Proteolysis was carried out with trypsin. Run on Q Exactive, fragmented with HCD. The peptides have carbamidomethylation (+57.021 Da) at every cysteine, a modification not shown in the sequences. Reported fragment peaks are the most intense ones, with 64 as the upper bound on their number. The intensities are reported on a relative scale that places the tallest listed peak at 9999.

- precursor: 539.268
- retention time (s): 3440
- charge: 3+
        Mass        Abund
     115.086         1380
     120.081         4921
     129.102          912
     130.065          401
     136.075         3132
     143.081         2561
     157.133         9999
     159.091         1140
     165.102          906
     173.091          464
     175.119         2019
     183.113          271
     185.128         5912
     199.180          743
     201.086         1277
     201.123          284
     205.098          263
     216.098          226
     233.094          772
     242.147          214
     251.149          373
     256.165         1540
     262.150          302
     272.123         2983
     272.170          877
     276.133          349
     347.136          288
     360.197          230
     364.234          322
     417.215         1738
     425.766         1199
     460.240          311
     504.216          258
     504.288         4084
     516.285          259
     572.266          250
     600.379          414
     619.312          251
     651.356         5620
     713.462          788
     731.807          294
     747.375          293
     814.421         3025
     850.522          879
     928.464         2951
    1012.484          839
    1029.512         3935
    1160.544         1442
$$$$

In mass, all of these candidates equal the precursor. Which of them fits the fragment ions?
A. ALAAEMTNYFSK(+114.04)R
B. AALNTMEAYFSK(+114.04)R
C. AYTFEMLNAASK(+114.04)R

ALAAEMTNYFSK(+114.04)R, option A. Matching the b and y ions to the spectrum gives 9 for A, 6 for B and 2 for C.

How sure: 99%
Ions assigned: 115.086 [AA-CO internal], 120.081 [Imm-F], 136.075 [Imm-Y], 143.081 [AA internal], 157.133 [a2], 173.091 [AE-CO internal], 175.119 [y1], 185.128 [b2], 201.086 [AE internal], 205.098 [MT-CO internal], 216.098 [TN internal], 233.094 [MT internal], 256.165 [b3], 272.123 [AAE internal], 347.136 [MTN internal], 504.288 [y3], 572.266 [y8-NH3 2+], 651.356 [y4], 814.421 [y5], 928.464 [y6], 1012.484 [y7-NH3], 1029.512 [y7], 1160.544 [y8]